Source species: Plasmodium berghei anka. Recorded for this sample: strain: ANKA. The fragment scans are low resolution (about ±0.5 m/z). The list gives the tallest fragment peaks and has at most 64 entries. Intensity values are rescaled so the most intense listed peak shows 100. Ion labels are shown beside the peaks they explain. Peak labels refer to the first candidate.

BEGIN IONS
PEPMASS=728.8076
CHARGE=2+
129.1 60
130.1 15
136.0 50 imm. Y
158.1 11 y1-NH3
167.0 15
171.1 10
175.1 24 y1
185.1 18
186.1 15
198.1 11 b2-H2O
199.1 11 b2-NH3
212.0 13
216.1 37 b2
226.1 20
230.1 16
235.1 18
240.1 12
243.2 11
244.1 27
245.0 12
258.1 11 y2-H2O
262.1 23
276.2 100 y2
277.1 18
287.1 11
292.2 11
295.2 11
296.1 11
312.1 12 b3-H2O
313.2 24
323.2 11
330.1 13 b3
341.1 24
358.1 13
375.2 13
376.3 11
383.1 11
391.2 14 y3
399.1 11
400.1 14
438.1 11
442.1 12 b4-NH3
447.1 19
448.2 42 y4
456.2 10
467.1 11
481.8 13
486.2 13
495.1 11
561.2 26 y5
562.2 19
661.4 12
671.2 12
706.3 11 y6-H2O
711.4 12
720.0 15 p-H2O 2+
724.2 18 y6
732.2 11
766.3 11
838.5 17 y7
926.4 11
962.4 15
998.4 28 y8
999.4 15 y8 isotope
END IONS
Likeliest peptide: TNNEC(cam)NYIGDTR [99%]
Elemental formula: C57H89N19O24S; Explained intensity: 42%; Bonds covered: 10 of 11; Measured neutral mass: 1455.601 Da; Residues whose order the peaks leave open: T1-N2